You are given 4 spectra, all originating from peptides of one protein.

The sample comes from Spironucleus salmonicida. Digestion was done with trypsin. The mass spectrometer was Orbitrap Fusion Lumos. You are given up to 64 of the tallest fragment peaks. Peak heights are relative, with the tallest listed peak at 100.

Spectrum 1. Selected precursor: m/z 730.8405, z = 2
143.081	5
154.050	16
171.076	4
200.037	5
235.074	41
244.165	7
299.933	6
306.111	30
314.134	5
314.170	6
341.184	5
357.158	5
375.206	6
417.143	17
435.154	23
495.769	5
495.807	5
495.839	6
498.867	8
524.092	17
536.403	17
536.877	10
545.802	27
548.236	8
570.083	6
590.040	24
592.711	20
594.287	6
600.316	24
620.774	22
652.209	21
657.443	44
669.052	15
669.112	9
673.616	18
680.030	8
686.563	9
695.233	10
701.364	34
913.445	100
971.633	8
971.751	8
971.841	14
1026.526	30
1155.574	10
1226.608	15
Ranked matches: {"SM(+15.99)AELPDTPQMPK": 0.99}
Interpreted peaks:
143.081	5	?
154.050	16	?
171.076	4	b2-CH4SO
200.037	5	?
235.074	41	b2
244.165	7	y2
299.933	6	?
306.111	30	b3
314.134	5	PDT internal
314.170	6	AEL internal
341.184	5	?
357.158	5	PQM internal
375.206	6	y3
417.143	17	b4-H2O
435.154	23	b4
495.769	5	?
495.807	5	?
495.839	6	?
498.867	8	?
524.092	17	?
536.403	17	?
536.877	10	?
545.802	27	?
548.236	8	b5
570.083	6	?
590.040	24	?
592.711	20	?
594.287	6	?
600.316	24	y5
620.774	22	?
652.209	21	?
657.443	44	?
669.052	15	?
669.112	9	?
673.616	18	?
680.030	8	?
686.563	9	?
695.233	10	?
701.364	34	y6
913.445	100	y8
971.633	8	?
971.751	8	?
971.841	14	?
1026.526	30	y9
1155.574	10	y10
1226.608	15	y11

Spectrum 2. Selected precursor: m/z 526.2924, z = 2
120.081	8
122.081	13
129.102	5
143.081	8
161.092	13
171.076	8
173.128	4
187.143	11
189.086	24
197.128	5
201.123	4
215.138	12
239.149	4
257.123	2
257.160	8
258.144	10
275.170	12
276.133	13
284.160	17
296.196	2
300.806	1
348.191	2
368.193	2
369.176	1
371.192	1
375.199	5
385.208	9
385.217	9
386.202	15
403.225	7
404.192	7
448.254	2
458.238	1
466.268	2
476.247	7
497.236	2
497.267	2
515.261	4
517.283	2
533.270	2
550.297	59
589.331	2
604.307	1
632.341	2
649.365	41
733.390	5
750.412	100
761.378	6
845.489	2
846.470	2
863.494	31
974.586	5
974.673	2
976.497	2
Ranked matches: {"STITVFQQK": 0.99}
Interpreted peaks:
120.081	8	imm. F
122.081	13	?
129.102	5	y1-H2O
143.081	8	?
161.092	13	a2
171.076	8	b2-H2O
173.128	4	TV-CO internal
187.143	11	TI-CO internal
189.086	24	b2
197.128	5	TI-H2O internal
201.123	4	TV internal
215.138	12	TI internal
239.149	4	?
257.123	2	QQ internal
257.160	8	y2-H2O
258.144	10	y2-NH3
275.170	12	y2
276.133	13	FQ internal
284.160	17	b3-H2O
296.196	2	?
300.806	1	?
348.191	2	TVF internal
368.193	2	?
369.176	1	?
371.192	1	?
375.199	5	VFQ internal
385.208	9	b4-H2O
385.217	9	y3-H2O
386.202	15	y3-NH3
403.225	7	?
404.192	7	FQQ internal
448.254	2	?
458.238	1	?
466.268	2	?
476.247	7	TVFQ internal
497.236	2	?
497.267	2	?
515.261	4	?
517.283	2	precursor-H2O²⁺
533.270	2	y4-NH3
550.297	59	y4
589.331	2	?
604.307	1	?
632.341	2	y5-NH3
649.365	41	?
733.390	5	y6-NH3
750.412	100	y6
761.378	6	?
845.489	2	y7-H2O
846.470	2	y7-NH3
863.494	31	y7
974.586	5	?
974.673	2	?
976.497	2	?

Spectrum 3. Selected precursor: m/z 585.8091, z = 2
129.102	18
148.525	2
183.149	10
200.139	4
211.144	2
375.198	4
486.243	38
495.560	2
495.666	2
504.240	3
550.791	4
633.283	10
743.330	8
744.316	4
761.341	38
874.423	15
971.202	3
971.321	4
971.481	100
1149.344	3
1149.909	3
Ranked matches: {"AKPIQEEAER": 0.99}
Interpreted peaks:
129.102	18	?
148.525	2	?
183.149	10	PI-CO internal
200.139	4	b2
211.144	2	PI internal
375.198	4	y3
486.243	38	y8²⁺
495.560	2	?
495.666	2	?
504.240	3	y4
550.791	4	?
633.283	10	y5
743.330	8	y6-H2O
744.316	4	y6-NH3
761.341	38	y6
874.423	15	y7
971.202	3	?
971.321	4	?
971.481	100	y8
1149.344	3	?
1149.909	3	?

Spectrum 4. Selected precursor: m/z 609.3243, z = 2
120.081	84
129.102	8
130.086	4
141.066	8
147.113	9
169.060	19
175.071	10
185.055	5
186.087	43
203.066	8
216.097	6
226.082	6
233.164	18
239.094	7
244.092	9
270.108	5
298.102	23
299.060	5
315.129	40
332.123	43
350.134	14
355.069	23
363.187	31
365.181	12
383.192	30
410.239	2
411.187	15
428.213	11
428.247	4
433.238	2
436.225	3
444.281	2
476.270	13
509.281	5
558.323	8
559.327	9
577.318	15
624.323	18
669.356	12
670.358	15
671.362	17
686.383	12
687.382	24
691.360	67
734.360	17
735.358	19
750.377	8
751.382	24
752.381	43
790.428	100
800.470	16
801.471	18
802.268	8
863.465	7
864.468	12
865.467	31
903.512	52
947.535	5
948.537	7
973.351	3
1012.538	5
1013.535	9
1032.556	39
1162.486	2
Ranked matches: {"ANELVNTLSEK": 0.99}
Interpreted peaks:
120.081	84	?
129.102	8	y1-H2O
130.086	4	y1-NH3
141.066	8	?
147.113	9	y1
169.060	19	b2-NH3
175.071	10	?
185.055	5	?
186.087	43	b2
203.066	8	?
216.097	6	NT internal
226.082	6	NE-H2O internal
233.164	18	?
239.094	7	?
244.092	9	NE internal
270.108	5	?
298.102	23	b3-NH3
299.060	5	?
315.129	40	b3
332.123	43	?
350.134	14	?
355.069	23	?
363.187	31	y3
365.181	12	?
383.192	30	?
410.239	2	?
411.187	15	b4-NH3
428.213	11	b4
428.247	4	LVNT internal
433.238	2	?
436.225	3	?
444.281	2	?
476.270	13	y4
509.281	5	?
558.323	8	?
559.327	9	?
577.318	15	y5
624.323	18	?
669.356	12	?
670.358	15	?
671.362	17	?
686.383	12	?
687.382	24	?
691.360	67	y6
734.360	17	?
735.358	19	?
750.377	8	?
751.382	24	?
752.381	43	?
790.428	100	y7
800.470	16	?
801.471	18	?
802.268	8	?
863.465	7	?
864.468	12	?
865.467	31	?
903.512	52	y8
947.535	5	?
948.537	7	?
973.351	3	?
1012.538	5	?
1013.535	9	?
1032.556	39	y9
1162.486	2	?

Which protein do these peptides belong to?
Dynein heavy chain (SS50377_11139, V6M597).